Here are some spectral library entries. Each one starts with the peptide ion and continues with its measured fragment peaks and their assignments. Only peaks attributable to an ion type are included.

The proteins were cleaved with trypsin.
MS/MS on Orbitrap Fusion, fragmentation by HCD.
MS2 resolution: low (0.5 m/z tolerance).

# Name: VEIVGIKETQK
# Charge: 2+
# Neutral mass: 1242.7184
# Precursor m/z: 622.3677
129.04|63 (y1-H2O)
147.07|48 (y1)
201.10|44 (a2)
229.11|100 (b2)
258.15|16 (y2-NH3)
275.19|16 (y2)
342.14|51 (b3)
376.17|21 (y3)
451.87|28 (y8++)
508.36|52 (y9++)
572.88|19 (y10++)
633.33|32 (y5)
746.39|16 (y6)
786.41|20 (y7-NH3)
803.35|84 (y7)
804.42|31 (y7 13C)
902.46|59 (y8)
903.44|22 (y8 13C)
1015.52|28 (y9)
1016.59|18 (y9 13C)
1097.58|14 (b10)
Estimated probability: 99%